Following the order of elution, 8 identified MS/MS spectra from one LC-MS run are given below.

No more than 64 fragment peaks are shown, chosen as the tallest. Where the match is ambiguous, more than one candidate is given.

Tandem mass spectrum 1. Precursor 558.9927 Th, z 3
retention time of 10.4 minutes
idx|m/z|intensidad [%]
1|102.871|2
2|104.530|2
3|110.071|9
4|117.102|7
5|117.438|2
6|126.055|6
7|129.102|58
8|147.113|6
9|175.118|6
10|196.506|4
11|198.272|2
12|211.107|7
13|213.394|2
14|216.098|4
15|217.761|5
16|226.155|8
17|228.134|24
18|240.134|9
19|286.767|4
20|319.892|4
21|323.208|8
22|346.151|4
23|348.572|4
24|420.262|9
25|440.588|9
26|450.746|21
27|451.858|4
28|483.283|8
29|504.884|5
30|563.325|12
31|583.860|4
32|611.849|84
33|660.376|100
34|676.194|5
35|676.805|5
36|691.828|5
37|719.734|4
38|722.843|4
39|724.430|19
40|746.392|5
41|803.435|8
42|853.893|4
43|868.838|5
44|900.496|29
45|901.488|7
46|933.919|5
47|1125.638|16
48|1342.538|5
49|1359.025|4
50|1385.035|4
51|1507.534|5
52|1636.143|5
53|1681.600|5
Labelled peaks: 175.118 [y1], 211.107 [b2-NH3], 226.155 [int(KP)], 228.134 [b2], 323.208 [int(KPP)], 420.262 [int(KPPP)], 440.588 [y13 3+], 450.746 [y9 2+], 483.283 [y14 3+], 563.325 [y11 2+], 611.849 [y12 2+], 660.376 [y13 2+], 724.430 [y14 2+], 803.435 [y8], 900.496 [y9], 1125.638 [y11]
Top candidate: VQKPPPKPGAATEKAR [probable, 90%]
Calculated mass: 1673.9577 Da
Precursor error: -0.8 ppm
Bond coverage: 7 of 15
Neutral mass: 1673.956 Da

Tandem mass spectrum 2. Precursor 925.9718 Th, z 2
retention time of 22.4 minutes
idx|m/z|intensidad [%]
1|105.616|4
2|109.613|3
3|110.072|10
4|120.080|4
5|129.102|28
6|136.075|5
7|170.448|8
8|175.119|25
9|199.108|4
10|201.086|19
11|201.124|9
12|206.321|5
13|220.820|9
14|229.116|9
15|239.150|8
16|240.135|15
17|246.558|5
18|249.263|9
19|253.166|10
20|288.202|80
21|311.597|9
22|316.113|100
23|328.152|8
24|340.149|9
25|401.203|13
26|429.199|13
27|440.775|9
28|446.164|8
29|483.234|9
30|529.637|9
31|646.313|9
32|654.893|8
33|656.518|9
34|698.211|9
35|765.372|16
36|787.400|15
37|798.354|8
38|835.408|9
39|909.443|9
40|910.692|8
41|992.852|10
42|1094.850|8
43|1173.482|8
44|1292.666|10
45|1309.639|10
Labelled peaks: 110.072 [imm H], 175.119 [y1], 201.086 [b2], 201.124 [int(DL-CO)], 229.116 [int(DL)], 288.202 [y2], 316.113 [b3], 401.203 [a4], 429.199 [b4], 787.400 [y7]
Top candidate: AEDLIQKEHANQADIR [probable, 90%]
Calculated mass: 1849.9282 Da
Precursor error: +0.4 ppm
Bond coverage: 6 of 15
Neutral mass: 1849.929 Da

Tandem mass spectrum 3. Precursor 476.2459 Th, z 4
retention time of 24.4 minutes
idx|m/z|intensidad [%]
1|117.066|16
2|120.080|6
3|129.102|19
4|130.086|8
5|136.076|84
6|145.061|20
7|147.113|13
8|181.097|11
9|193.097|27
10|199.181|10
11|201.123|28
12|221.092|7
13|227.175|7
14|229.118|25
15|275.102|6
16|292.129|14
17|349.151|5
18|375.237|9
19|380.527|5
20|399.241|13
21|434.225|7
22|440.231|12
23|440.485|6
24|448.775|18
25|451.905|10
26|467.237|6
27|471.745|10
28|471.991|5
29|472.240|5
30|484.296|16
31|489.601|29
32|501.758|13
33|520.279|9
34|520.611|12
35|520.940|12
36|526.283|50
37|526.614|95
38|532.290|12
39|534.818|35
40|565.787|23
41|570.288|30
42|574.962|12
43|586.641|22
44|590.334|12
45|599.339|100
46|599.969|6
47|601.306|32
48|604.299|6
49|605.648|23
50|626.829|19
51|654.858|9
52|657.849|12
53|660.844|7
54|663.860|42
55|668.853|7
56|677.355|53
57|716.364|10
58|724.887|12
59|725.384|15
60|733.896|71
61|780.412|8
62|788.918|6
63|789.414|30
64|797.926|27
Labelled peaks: 117.066 [a2], 120.080 [imm F], 129.102 [y1-H2O], 130.086 [y1-NH3], 136.076 [imm Y], 145.061 [b2], 147.113 [y1], 193.097 [int(GY-CO)], 221.092 [int(GY)], 292.129 [int(YQ)], 349.151 [int(GYQ)], 380.527 [y9 3+], 434.225 [y4], 440.231 [y14 4+], 440.485 [y14 4+ isotope], 451.905 [y11 3+], 471.745 [parent-H2O 4+], 471.991 [parent-NH3 4+], 472.240 [parent-NH3 4+ isotope], 489.601 [y12 3+], 501.758 [y8 2+], 532.290 [y13 3+], 570.288 [y9 2+], 586.641 [y14 3+], 605.648 [y15 3+], 626.829 [y10 2+], 677.355 [y11 2+], 724.887 [y12-H2O 2+], 725.384 [y12-NH3 2+], 733.896 [y12 2+], 788.918 [y13-H2O 2+], 789.414 [y13-NH3 2+], 797.926 [y13 2+]
Top candidate: SGYQLTLHQRFHTGEK [confident, 99%]
Calculated mass: 1900.9544 Da
Precursor error: +0.1 ppm
Bond coverage: 10 of 15
Neutral mass: 1900.954 Da

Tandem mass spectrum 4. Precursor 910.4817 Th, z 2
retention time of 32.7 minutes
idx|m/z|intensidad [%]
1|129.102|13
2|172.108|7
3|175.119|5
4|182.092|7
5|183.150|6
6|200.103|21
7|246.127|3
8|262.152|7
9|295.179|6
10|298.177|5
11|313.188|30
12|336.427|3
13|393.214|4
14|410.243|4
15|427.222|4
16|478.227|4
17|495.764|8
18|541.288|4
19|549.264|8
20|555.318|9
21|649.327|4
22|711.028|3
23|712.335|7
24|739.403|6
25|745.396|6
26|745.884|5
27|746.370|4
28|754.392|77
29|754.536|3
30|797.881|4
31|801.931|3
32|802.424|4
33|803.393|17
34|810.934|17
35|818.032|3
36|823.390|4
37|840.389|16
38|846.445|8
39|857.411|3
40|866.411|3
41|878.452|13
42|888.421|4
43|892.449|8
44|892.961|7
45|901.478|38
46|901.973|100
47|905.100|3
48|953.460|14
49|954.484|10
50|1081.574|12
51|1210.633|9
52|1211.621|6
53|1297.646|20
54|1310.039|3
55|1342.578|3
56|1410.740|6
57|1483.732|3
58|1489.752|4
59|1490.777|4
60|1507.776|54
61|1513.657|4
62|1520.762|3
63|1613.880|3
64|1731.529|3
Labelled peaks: 172.108 [a2], 175.119 [y1], 182.092 [b2-H2O], 200.103 [b2], 262.152 [y2], 295.179 [b3-H2O], 298.177 [int(PLS)], 313.188 [b3], 393.214 [b4-NH3], 410.243 [b4], 427.222 [int(PLSE)], 478.227 [y4], 541.288 [y9 2+], 549.264 [y5], 555.318 [int(PLSEK)], 649.327 [y11 2+], 712.335 [y6], 739.403 [b7], 745.396 [y13-H2O 2+], 745.884 [y13-NH3 2+], 754.392 [y13 2+], 801.931 [y14-H2O 2+], 802.424 [y14-NH3 2+], 810.934 [y14 2+], 840.389 [y7], 846.445 [y15 2+], 901.478 [parent-H2O 2+], 901.973 [parent-NH3 2+], 953.460 [y8], 1081.574 [y9], 1297.646 [y11], 1410.740 [y12], 1489.752 [y13-H2O], 1490.777 [y13-NH3], 1507.776 [y13]
Top candidate: QALPLSEKIQYASESR [confident, 99%]
Calculated mass: 1818.9476 Da
Precursor error: +0.7 ppm
Bond coverage: 13 of 15
Neutral mass: 1818.949 Da

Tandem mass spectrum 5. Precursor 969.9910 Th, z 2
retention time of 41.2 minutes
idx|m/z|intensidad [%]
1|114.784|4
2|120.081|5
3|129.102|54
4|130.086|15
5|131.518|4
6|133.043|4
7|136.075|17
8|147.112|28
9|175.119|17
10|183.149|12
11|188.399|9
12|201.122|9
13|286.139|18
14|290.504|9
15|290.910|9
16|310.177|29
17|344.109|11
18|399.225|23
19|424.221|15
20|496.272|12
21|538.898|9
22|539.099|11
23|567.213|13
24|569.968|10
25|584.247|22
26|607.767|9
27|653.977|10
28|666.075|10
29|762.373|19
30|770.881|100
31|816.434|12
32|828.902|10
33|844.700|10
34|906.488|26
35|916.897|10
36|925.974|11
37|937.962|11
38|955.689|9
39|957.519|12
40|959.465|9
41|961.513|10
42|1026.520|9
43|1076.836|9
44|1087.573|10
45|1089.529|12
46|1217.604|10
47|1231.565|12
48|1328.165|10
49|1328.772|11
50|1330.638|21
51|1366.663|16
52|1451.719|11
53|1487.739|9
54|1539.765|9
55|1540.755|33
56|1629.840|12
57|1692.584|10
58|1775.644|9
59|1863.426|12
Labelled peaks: 120.081 [imm F], 129.102 [y1-H2O], 130.086 [y1-NH3], 133.043 [imm C(cam)], 136.075 [imm Y], 147.112 [y1], 286.139 [int(GID)], 310.177 [y2], 399.225 [b4], 424.221 [y3], 496.272 [b5], 567.213 [y4-NH3], 584.247 [y4], 762.373 [y12-NH3 2+], 770.881 [y12 2+], 1330.638 [y10], 1540.755 [y12]
Top candidate: LGIDPINERSFIC[Carbamidomethyl]NYK [probable, 90%]
Calculated mass: 1937.9669 Da
Precursor error: +0.3 ppm
Bond coverage: 7 of 15
Neutral mass: 1937.967 Da

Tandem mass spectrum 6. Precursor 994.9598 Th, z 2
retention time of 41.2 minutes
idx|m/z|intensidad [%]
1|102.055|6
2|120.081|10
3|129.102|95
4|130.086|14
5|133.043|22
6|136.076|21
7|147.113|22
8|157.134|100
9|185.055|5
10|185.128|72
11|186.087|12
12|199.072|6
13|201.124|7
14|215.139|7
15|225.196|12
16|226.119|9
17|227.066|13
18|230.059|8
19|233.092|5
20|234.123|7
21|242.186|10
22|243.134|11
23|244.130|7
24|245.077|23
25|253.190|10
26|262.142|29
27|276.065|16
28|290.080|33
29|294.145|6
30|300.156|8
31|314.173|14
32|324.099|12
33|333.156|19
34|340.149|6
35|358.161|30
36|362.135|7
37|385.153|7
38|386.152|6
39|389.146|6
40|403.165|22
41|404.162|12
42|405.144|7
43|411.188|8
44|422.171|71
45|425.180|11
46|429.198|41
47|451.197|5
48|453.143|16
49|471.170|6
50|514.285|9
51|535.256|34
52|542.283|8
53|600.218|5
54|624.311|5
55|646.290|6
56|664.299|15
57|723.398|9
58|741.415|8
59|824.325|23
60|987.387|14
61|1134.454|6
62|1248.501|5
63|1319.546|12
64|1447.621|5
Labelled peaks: 102.055 [imm E], 120.081 [imm F], 129.102 [y1-H2O], 130.086 [y1-NH3], 133.043 [imm C(cam)], 136.076 [imm Y], 147.113 [y1], 157.134 [a2], 185.128 [b2], 186.087 [int(AN)], 215.139 [int(LE-CO)], 227.066 [int(ED-H2O)], 242.186 [int(LK)], 243.134 [int(LE)], 244.130 [y2-H2O], 245.077 [int(ED)], 262.142 [y2], 276.065 [int(C[Carbamidomethyl]D)], 290.080 [int(C[Carbamidomethyl]E)], 314.173 [b3], 324.099 [int(YC[Carbamidomethyl])], 333.156 [int(ANF)], 340.149 [int(LED-H2O)], 358.161 [int(LED)], 385.153 [int(C[Carbamidomethyl]EL-H2O)], 389.146 [int(LC[Carbamidomethyl]D)], 403.165 [int(C[Carbamidomethyl]EL)], 404.162 [y3-H2O], 405.144 [y3-NH3], 411.188 [b4-H2O], 422.171 [y3], 425.180 [int(NFY)], 429.198 [b4], 453.143 [int(YC[Carbamidomethyl]E)], 471.170 [int(FYC[Carbamidomethyl])], 514.285 [a5], 535.256 [y4], 542.283 [b5], 646.290 [y5-H2O], 664.299 [y5], 723.398 [b7-H2O], 741.415 [b7], 824.325 [y6], 987.387 [y7], 1134.454 [y8], 1248.501 [y9], 1319.546 [y10], 1447.621 [y11]
Top candidate: ALEDLKANFYC[Carbamidomethyl]ELC[Carbamidomethyl]DK [confident, 99%]
Calculated mass: 1987.9019 Da
Precursor error: +1.6 ppm
Bond coverage: 14 of 15
Neutral mass: 1987.905 Da

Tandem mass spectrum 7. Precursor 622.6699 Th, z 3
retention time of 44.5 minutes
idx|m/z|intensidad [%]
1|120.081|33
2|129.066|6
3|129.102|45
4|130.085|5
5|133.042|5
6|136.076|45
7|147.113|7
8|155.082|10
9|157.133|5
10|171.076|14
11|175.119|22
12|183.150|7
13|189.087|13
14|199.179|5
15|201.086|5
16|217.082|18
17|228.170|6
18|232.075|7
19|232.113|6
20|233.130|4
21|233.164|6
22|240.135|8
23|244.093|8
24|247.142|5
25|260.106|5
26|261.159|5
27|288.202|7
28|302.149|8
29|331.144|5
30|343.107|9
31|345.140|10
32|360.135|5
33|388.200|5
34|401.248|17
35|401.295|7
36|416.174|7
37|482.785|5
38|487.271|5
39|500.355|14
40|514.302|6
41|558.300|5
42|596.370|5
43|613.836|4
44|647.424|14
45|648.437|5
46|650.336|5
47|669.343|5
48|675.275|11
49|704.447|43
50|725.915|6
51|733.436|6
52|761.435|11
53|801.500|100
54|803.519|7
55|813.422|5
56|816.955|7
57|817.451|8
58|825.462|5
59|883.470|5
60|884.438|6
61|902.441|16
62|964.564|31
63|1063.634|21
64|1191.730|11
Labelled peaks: 120.081 [imm F], 133.042 [imm C(cam)], 136.076 [imm Y], 155.082 [int(PG)], 175.119 [y1], 189.087 [a2], 217.082 [b2], 228.170 [int(VK)], 232.075 [int(AC[Carbamidomethyl])], 232.113 [int(C[Carbamidomethyl]V-CO)], 244.093 [int(DQ)], 247.142 [int(FV)], 260.106 [int(C[Carbamidomethyl]V)], 288.202 [y2], 302.149 [int(PGF)], 331.144 [int(AC[Carbamidomethyl]V)], 345.140 [b3], 360.135 [int(QAC[Carbamidomethyl])], 388.200 [int(C[Carbamidomethyl]VK)], 401.248 [y7 2+], 416.174 [b4], 482.785 [y8 2+], 487.271 [int(C[Carbamidomethyl]VKV)], 500.355 [y4], 514.302 [int(PGFVL)], 596.370 [y10 2+], 647.424 [y5], 675.275 [b6], 704.447 [y6], 725.915 [y12 2+], 761.435 [y13 2+], 801.500 [y7], 816.955 [y14-NH3 2+], 817.451 [y14-NH3 2+ isotope], 825.462 [y14 2+], 884.438 [b8-H2O], 902.441 [b8], 964.564 [y8], 1063.634 [y9], 1191.730 [y10]
Top candidate: TDQAC[Carbamidomethyl]VKVYPGFVLIR [confident, 99%]
Calculated mass: 1864.9869 Da
Precursor error: +0.5 ppm
Bond coverage: 12 of 15
Neutral mass: 1864.988 Da

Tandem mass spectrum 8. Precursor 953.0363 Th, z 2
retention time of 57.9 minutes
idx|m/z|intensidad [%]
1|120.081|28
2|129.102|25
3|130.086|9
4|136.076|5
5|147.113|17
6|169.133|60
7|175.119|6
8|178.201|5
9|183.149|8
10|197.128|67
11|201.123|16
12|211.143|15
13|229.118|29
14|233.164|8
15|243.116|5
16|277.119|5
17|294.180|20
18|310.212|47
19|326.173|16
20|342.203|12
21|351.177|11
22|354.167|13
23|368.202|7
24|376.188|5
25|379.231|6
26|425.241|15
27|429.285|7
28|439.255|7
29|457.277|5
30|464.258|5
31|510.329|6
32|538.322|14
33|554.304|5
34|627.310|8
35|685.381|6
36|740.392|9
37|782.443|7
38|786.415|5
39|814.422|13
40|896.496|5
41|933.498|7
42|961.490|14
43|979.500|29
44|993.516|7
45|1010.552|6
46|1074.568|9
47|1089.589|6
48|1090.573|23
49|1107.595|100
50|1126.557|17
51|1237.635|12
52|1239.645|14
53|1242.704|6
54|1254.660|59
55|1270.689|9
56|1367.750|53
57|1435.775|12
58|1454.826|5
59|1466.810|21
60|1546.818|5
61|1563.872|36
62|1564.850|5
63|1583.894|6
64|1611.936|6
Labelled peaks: 120.081 [imm F], 129.102 [y1-H2O], 130.086 [y1-NH3], 147.113 [y1], 169.133 [int(PV-CO)], 183.149 [int(LP-CO)], 197.128 [int(PV)], 201.123 [a2], 211.143 [int(LP)], 229.118 [b2], 277.119 [int(FE)], 294.180 [y2], 310.212 [int(LPV)], 326.173 [int(DLP)], 342.203 [b3], 368.202 [int(PNR)], 425.241 [int(DLPV)], 439.255 [b4], 510.329 [a5], 538.322 [b5], 554.304 [y9 2+], 627.310 [y5], 685.381 [int(PNRLGF)], 740.392 [y6], 782.443 [y13 2+], 896.496 [y7], 993.516 [y8-NH3], 1010.552 [y8], 1089.589 [y9-H2O], 1090.573 [y9-NH3], 1107.595 [y9], 1237.635 [y10-NH3], 1254.660 [y10], 1367.750 [y11], 1466.810 [y12], 1546.818 [y13-NH3], 1563.872 [y13]
Top candidate: LDLPVLFPNRLGFEFK [confident, 99%]
Calculated mass: 1904.0560 Da
Precursor error: +1.1 ppm
Bond coverage: 12 of 15
Neutral mass: 1904.058 Da

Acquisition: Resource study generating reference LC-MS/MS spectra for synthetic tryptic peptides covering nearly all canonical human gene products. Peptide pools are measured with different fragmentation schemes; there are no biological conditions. Recorded for this sample: run type: standard. Note that fragmentation was by HCD. The sample consists of synthetic peptides.